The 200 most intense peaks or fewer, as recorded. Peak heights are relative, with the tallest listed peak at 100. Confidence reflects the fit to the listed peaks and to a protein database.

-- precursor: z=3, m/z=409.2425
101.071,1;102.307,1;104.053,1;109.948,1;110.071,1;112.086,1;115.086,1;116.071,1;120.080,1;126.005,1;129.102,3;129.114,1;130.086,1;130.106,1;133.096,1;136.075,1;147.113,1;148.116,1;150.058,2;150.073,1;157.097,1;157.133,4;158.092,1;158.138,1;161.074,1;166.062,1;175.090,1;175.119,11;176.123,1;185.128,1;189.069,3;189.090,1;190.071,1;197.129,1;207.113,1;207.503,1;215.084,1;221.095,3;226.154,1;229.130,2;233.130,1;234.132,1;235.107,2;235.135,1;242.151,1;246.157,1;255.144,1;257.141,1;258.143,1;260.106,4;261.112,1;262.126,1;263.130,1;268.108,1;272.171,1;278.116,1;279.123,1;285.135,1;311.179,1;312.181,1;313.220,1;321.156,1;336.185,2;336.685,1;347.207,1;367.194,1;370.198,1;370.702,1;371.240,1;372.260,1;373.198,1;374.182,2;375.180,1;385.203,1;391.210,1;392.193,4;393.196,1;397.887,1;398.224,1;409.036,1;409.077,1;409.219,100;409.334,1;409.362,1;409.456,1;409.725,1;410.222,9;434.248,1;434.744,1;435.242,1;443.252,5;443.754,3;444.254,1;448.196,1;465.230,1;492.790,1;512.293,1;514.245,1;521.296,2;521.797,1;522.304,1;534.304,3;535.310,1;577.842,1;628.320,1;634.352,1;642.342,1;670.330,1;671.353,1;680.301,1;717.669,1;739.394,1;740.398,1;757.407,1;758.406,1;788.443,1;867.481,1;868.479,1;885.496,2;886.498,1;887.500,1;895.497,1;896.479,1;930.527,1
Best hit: ALGVPMREPKK - 99%
Formula: C54H96N16O14S; Mass error: +3.6 ppm; Bonds covered: 7 of 10; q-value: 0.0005; Protein: Large ribosomal subunit protein uL5 (rplE, B2UQM3); Protein's organism: Akkermansia muciniphila; Measured neutral mass: 1224.706 Da; Stretches of unproven order: M6-E8, P9-K10
Interpreted peaks: 104.053 -> imm. M; 112.086 -> imm. R-NH3; 129.102 -> y_1-H2O; 129.114 -> imm. R; 130.086 -> y_1-NH3; 130.106 -> y_1-H2O M+1; 147.113 -> y_1; 148.116 -> y_1 M+1; 157.133 -> a_2; 158.138 -> a_2 M+1; 185.128 -> b_2; 242.151 -> b_3; 372.260 -> y_3; 385.203 -> int PMR; 434.248 -> y_7-H2O++; 443.252 -> y_7++; 443.754 -> y_7++ M+1; 444.254 -> y_7++ M+2; 492.790 -> y_8++; 512.293 -> y_9-H2O++; 514.245 -> int PMRE; 521.296 -> y_9++; 521.797 -> y_9++ M+1; 577.842 -> y_10++; 739.394 -> int PMREPK; 740.398 -> int PMREPK M+1; 788.443 -> y_6; 867.481 -> y_7-H2O; 868.479 -> y_7-H2O M+1; 885.496 -> y_7; 886.498 -> y_7 M+1; 887.500 -> y_7 M+2

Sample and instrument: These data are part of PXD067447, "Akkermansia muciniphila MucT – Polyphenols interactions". Organism(s): Akkermansia muciniphila ATCC BAA-835. The sample: strain: MucT (ATCC BAA-835); material: cells; medium: basal medium; treatment: vehicle control; time: 12 h. Protease used: trypsin. For these measurements the instrument was Orbitrap Exploris 480 and fragmentation was done by HCD.